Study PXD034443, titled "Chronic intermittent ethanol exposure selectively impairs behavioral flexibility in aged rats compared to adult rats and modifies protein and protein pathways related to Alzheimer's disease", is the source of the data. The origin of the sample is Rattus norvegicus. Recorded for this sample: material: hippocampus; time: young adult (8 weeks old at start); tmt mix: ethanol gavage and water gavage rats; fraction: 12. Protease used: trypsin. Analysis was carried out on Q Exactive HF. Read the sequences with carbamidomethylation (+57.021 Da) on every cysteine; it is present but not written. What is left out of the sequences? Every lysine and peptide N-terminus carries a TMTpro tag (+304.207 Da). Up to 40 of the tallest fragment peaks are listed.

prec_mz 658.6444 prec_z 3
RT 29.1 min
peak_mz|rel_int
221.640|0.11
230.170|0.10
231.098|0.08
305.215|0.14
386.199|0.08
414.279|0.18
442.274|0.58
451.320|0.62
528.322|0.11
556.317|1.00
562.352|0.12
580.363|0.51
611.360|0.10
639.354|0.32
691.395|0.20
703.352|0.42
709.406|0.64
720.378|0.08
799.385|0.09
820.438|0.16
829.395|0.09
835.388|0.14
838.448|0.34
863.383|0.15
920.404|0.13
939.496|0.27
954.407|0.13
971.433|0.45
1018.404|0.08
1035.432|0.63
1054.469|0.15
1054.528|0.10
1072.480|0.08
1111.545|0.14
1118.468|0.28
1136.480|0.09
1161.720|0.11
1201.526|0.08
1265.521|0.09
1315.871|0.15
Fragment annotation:
451.320: y1
580.363: y2
709.406: y3
838.448: y4
939.496: y5
1054.528: y6
1111.545: y7
442.274: b1
221.640: b1++
556.317: b2
703.352: b3
863.383: b4
920.404: b5
1035.432: b6
1136.480: b7
1265.521: b8
562.352: y2-H2O
691.395: y3-H2O
820.438: y4-H2O
639.354: b3-CH4SO
799.385: b4-CH4SO
971.433: b6-CH4SO
1018.404: b6-NH3
1072.480: b7-CH4SO
1118.468: b7-H2O
1201.526: b8-CH4SO
414.279: a1
528.322: a2
835.388: a4
231.098: internal TE
305.215: intact tag
Candidate sequences:
1) HNM(ox)CGDTEEEK | near certain, 99%
Mods: oxidation on M3
Molecular formula: C67[13C]14H130N18[15N]4O30S2
Theoretical neutral mass: 1972.9116 Da
Precursor error: -0.1 ppm
Share of listed intensity explained: 89%
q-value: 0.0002
Taxon: Rattus norvegicus
Measured neutral mass: 1972.911 Da
Order taken from the database: none